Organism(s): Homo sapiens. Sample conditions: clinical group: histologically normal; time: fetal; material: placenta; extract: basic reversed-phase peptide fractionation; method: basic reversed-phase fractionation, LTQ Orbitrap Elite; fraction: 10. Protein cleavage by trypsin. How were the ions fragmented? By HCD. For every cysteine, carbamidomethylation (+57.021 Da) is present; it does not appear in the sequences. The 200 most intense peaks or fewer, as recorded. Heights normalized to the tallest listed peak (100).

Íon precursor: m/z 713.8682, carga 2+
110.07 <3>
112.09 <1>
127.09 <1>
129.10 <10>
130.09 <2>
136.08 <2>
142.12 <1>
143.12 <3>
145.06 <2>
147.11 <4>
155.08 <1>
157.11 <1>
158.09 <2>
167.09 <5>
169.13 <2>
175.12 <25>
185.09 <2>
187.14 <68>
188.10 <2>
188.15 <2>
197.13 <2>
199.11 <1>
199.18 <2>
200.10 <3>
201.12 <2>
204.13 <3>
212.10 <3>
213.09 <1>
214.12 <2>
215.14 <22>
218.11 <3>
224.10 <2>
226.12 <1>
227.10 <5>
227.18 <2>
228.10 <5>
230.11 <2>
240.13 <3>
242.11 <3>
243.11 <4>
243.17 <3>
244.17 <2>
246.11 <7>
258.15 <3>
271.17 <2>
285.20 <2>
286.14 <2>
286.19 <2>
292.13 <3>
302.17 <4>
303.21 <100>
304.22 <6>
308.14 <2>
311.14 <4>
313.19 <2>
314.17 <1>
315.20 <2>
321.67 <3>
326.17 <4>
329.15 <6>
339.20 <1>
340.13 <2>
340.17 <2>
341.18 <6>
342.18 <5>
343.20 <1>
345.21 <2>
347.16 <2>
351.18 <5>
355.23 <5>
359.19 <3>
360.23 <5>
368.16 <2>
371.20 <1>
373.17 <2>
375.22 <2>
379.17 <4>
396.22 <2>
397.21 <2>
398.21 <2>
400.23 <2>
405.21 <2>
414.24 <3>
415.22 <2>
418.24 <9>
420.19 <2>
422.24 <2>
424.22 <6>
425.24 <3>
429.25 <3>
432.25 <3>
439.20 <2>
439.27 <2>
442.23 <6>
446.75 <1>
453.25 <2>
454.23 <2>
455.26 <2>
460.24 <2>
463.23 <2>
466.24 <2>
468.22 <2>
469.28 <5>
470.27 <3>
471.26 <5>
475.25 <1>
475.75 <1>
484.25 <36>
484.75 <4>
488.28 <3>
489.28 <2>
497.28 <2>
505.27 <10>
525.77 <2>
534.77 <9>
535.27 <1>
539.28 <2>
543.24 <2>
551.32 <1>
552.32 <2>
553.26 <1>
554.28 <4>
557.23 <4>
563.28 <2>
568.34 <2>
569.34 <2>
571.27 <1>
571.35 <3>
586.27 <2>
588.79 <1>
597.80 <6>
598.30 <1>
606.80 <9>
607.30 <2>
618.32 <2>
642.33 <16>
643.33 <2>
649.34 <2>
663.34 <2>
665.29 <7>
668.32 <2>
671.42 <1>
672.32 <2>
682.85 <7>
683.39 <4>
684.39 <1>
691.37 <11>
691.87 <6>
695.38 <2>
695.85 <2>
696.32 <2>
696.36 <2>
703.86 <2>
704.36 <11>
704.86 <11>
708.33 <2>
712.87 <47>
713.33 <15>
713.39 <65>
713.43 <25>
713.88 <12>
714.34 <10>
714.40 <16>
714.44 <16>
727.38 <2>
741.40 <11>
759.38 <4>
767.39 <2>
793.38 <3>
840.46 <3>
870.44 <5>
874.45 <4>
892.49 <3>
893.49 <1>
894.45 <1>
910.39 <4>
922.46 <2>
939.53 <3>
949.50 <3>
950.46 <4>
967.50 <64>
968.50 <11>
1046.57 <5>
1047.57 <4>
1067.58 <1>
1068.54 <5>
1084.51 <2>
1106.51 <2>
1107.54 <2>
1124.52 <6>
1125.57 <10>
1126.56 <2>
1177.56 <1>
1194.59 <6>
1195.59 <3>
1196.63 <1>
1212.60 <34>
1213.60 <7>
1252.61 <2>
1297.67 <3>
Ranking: {"TLSGTPEVHSN[Deamidated]KR": 0.99}
Formula: C59H99N19O22
Calculated mass: 1425.7212 Da
Backbone bonds with an ion: 12 of 12
Measured neutral mass: 1425.722 Da
Residues the ladder does not order: none
Fragment assignments: immonium H = 110.07, immonium R-NH3 = 112.09, SG internal = 145.06, y1-H2O = 157.11, y1-NH3 = 158.09, y1 = 175.12, a2 = 187.14, a2 M+1 = 188.15, b2-H2O = 197.13, TP internal = 199.11, LS internal = 201.12, b2 = 215.14, PE internal = 227.10, SGT-H2O internal = 228.10, LSG-H2O internal = 240.13, SGT internal = 246.11, LSG internal = 258.15, y2-H2O = 285.20, y2-NH3 = 286.19, b3 = 302.17, y2 = 303.21, y2 M+1 = 304.22, PEV internal = 326.17, HSN[Deamidated] internal = 340.13, b4-H2O = 341.18, b4 = 359.19, y6(2+) = 371.20, y3-H2O = 400.23, y3 = 418.24, a5 = 432.25, VHSN[Deamidated] internal = 439.20, b5-H2O = 442.23, b5 = 460.24, PEVH internal = 463.23, HSN[Deamidated]K internal = 468.22, y8-H2O(2+) = 475.25, y8-H2O(2+) M+1 = 475.75, y8(2+) = 484.25, y8(2+) M+1 = 484.75, y4 = 505.27, y9-H2O(2+) = 525.77, y9(2+) = 534.77, y9(2+) M+1 = 535.27, b6-H2O = 539.28, y10-H2O(2+) = 554.28, y10(2+) = 563.28, y11-H2O(2+) = 597.80, y11-H2O(2+) M+1 = 598.30, y11(2+) = 606.80, y11(2+) M+1 = 607.30, y5 = 642.33, y5 M+1 = 643.33, y12(2+) = 663.34, PEVHSN[Deamidated] internal = 665.29, b7-H2O = 668.32, parent-H2O(2+) = 704.86, y6 = 741.40, b8-H2O = 767.39, y7 = 870.44, b9 = 922.46, y8-NH3 = 950.46, y8 = 967.50, y8 M+1 = 968.50, y9 = 1068.54, b11-H2O = 1106.51, b11 = 1124.52, y10 = 1125.57, y11-H2O = 1194.59, y11-H2O M+1 = 1195.59, y11 = 1212.60, y11 M+1 = 1213.60, b12 = 1252.61